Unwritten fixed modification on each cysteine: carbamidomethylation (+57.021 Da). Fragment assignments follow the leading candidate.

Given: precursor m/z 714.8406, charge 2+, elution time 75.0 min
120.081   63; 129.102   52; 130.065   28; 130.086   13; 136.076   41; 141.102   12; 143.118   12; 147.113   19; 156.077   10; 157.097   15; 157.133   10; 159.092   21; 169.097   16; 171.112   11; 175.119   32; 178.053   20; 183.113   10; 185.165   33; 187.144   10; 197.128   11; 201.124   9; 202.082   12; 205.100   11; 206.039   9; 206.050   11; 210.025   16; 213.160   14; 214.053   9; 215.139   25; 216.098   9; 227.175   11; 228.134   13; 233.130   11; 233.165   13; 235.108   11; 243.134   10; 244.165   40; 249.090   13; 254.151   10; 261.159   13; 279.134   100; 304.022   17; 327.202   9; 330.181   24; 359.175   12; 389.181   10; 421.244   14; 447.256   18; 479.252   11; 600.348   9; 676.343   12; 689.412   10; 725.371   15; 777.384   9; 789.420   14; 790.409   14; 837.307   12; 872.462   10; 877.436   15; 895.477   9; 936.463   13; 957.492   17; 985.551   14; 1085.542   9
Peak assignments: 175.119 -> y1; 249.090 -> b2; 676.343 -> y5; 789.420 -> y6; 872.462 -> y7-CH4SO; 936.463 -> y7; 985.551 -> y8-CH4SO
Ranked matches: {"TM[Oxidation]MLM[Oxidation]LCDLLR": "likely, 80%", "TMM[Oxidation]LM[Oxidation]LCDLLR": "long shot, 5%"}
Same sequence; the site is what is uncertain.
Protein: NACHT, LRR and PYD domains-containing protein 7 (NLRP7, Q8WX94)
Protein positions: 747-757
Protein's organism: Homo sapiens

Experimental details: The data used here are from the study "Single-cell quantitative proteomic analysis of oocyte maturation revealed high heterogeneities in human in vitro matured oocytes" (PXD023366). The sample derives from Homo sapiens. Experimental condition: material: oocyte (single cell); time: metaphase II; treatment: in vivo maturation. Protease for the digest: trypsin. Mass spectrometer: Q Exactive HF. Fragmentation method: HCD.